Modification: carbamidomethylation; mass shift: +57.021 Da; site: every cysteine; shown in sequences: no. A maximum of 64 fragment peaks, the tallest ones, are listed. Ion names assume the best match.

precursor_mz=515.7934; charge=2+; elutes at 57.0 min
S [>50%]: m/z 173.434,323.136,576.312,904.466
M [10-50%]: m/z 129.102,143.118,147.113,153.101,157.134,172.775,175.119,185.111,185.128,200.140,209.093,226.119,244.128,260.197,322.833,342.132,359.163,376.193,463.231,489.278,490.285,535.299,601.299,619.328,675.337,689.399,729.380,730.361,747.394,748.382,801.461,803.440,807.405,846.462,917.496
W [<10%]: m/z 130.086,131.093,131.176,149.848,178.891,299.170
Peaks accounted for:
- y1+, 147.113
- y2+, 260.197
- y4+, 490.285
- y5+, 619.328
- y6+, 747.394
- y7+, 846.462
- y8+, 917.496
- b2+, 185.128
- y1-H2O+, 129.102
- y1-NH3+, 130.086
- y6-H2O+, 729.380
- y6-NH3+, 730.361
- a2+, 157.134
- internal AVQ, 299.170
Suggested sequence: LAVQETELK, probability 99%
PTMs: none; Formula: C45H79N11O16; Theoretical neutral mass: 1029.5706 Da; Intensity explained: 38%; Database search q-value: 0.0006; Protein match: Dynein axonemal heavy chain 17 (Dnah17, Q69Z23); Measured neutral mass: 1029.572 Da; Residues whose order the peaks leave open: T6-E7
Likely co-fragmented peptide: EPNLSLSNR (2+), giving y1+ 175.119, y3+ 376.193, y4+ 489.278, y5+ 576.312, y6+ 689.399, y7+ 803.440

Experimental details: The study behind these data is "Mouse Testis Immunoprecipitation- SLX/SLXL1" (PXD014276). organism=Mus musculus. The peptides come from proteins digested with trypsin. The method of fragmentation was HCD.